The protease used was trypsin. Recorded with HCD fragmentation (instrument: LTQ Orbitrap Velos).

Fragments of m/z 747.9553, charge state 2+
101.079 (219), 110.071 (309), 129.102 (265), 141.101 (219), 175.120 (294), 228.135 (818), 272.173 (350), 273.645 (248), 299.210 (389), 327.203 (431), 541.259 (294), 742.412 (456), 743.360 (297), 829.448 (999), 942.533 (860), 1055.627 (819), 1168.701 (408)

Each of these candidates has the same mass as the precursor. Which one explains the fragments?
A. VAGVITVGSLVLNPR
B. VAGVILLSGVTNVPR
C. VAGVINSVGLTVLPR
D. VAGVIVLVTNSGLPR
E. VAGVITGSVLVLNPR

Answer: B
A count of matched b and y ions gives 6 for A, 9 for B, 6 for C, 6 for D and 6 for E.

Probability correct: 99%
Identified fragments:
175.120	y1
228.135	b3
272.173	y2
299.210	a4
327.203	b4
742.412	y7
829.448	y8
942.533	y9
1055.627	y10
1168.701	y11